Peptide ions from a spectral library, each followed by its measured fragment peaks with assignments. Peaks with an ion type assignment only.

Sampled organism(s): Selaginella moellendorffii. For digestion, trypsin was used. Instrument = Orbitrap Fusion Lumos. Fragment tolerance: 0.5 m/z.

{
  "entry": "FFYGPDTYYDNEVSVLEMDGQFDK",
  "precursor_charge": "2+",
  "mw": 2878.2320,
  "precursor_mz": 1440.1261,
  "MZ": [594.48, 709.53, 840.54, 841.63, 969.62, 970.70, 1082.78, 1083.77, 1154.81, 1181.89, 1268.86, 1367.96, 1369.02, 1495.87, 1496.90, 1497.94, 1594.97, 1595.89, 1611.10, 1612.06, 1613.05, 1726.15, 1727.08, 1781.06, 1798.05, 1799.00, 1889.13],
  "abundance": [20, 13, 27, 10, 43, 16, 75, 53, 9, 19, 100, 34, 29, 9, 20, 13, 24, 15, 25, 55, 37, 33, 27, 17, 12, 11, 39],
  "label": ["y5 or b5-18", "y6 or b6-18", "y7", "y7 13C", "y8", "y8 13C", "y9", "y9 13C", "b9", "y10", "y11", "y12", "y12 13C", "b12-17", "y13", "y13 13C", "b13-17", "b13-17 13C", "y14", "b13", "b13 13C", "y15", "y15 13C", "b15-17", "b15", "b15 13C", "y16"]
}
Certainty: almost certain, 99%